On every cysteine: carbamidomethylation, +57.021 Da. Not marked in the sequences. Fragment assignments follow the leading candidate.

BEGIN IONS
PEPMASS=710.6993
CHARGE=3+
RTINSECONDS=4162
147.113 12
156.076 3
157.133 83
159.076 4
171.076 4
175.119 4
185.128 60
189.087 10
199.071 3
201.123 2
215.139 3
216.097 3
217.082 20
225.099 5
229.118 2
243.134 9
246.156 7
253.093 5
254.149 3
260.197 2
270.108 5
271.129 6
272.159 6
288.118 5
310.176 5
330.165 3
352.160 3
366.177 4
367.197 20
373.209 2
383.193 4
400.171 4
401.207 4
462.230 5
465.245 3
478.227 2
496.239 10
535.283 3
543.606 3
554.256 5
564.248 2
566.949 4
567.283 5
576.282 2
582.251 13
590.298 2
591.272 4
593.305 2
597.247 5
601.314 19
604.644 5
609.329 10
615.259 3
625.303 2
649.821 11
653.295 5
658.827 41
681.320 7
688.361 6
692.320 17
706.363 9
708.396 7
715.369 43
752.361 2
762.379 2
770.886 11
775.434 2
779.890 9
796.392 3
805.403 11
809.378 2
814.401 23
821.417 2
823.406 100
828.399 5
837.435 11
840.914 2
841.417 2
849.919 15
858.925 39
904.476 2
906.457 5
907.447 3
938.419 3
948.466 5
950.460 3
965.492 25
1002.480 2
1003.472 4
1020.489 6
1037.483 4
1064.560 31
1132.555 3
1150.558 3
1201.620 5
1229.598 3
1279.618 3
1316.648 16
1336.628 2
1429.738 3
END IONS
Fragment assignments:
y1+: 147.113
y2+: 310.176
y3+: 367.197
y4+: 496.239
y5+: 609.329
y6+: 708.396
y7+: 837.435
y8+: 965.492
y9+: 1064.560
y10+: 1201.620
y10++: 601.314
y11+: 1316.648
y11++: 658.827
y12+: 1429.738
y12++: 715.369
y13++: 779.890
y14++: 823.406
y15++: 858.925
y4-H2O+: 478.227
y8-NH3+: 948.466
y11-H2O++: 649.821
y12-H2O++: 706.363
y13-H2O++: 770.886
y14-H2O++: 814.401
y15-H2O++: 849.919
y16-H2O++: 906.457
internal-LA-CO: 157.133
internal-AS: 159.076
internal-LA: 185.128
internal-SE-CO: 189.087
internal-SE-H2O: 199.071
internal-LD-CO: 201.123
internal-EL-CO: 215.139
internal-SE: 217.082
internal-DH-CO: 225.099
internal-LD: 229.118
internal-EL: 243.134
internal-DH: 253.093
internal-LAS-H2O: 254.149
internal-ASE-H2O: 270.108
internal-LAS: 272.159
internal-ASE: 288.118
internal-SEL: 330.165
internal-DHV: 352.160
internal-LDH: 366.177
internal-LDHV: 465.245
Ranking:
#1 SGRLASELDHVQEVLEGYK - 0.99
Modifications: none | Elemental formula: C92H148N26O32 | Bond coverage: 15 of 18 | Measured neutral mass: 2129.076 Da | Specificity: one end was not made by the enzyme | Order not shown by the fragments: S1-L4

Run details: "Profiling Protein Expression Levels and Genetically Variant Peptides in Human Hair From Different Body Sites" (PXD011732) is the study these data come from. Sample organism: Homo sapiens. Proteins were digested with trypsin. Tandem mass spectra were obtained on Q Exactive by means of HCD fragmentation.